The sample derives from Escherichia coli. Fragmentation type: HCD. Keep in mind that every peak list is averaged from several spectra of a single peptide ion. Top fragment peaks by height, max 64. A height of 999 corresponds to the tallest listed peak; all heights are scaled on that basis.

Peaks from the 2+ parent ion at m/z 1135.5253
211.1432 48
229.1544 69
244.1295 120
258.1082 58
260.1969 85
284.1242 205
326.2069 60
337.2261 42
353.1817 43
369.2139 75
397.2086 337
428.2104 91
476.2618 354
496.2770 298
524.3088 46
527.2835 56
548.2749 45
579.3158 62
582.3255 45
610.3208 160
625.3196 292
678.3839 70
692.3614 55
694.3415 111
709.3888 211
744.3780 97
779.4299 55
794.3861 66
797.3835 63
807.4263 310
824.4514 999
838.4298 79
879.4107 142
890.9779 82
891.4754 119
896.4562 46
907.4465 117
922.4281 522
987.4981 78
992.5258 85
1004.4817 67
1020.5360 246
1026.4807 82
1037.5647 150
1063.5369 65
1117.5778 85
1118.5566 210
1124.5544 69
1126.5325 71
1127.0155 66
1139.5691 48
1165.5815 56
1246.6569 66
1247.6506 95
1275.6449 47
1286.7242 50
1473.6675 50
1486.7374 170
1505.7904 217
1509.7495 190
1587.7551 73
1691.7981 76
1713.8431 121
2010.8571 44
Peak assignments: y12+ at 1486.7374; y2+ at 260.1969; y8-NH3+ at 992.5258; precursor-H2O++ at 1126.5325; y17++ at 1004.4817; precursor-NH3++ at 1127.0155; y6+ at 797.3835; b13+ at 1473.6675; y10+ at 1275.6449; y7+ at 896.4562; b17+ at 2010.8571
Candidates, best first:
#1 FDSAFDTPNHEIVNMYELK 0.90
Calculated mass: 2269.0361 Da | Share of listed intensity explained: 10% | Bonds covered: 6 of 18 | Order taken from the database: F1-D2, S3-T7, P8-N9, H10-I12, N14-E17, L18-K19